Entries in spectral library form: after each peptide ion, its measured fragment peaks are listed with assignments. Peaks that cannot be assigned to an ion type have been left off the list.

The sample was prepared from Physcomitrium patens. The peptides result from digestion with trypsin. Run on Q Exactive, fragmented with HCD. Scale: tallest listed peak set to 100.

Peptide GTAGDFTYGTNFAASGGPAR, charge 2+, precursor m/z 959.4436
120.081 22 imm(F)
175.119 17 y(1)
212.103 18 b(3)-H2O
244.093 24 int. AGD
402.160 16 b(5)
457.249 16 y(5)
531.222 13 b(6)-H2O
544.284 35 y(6)
615.317 37 y(7)
632.267 13 b(7)-H2O
686.356 26 y(8)
947.466 31 y(10)
1048.511 32 y(11)
1105.543 100 y(12)
1268.592 97 y(13)
1369.636 61 y(14)
1860.836 12 y(19)
Certainty: 99%

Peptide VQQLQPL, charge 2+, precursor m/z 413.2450
101.072 14 imm(Q)
228.134 26 b(2)
229.155 100 y(2)
356.192 34 b(3)
469.277 13 b(4)
Certainty: 95%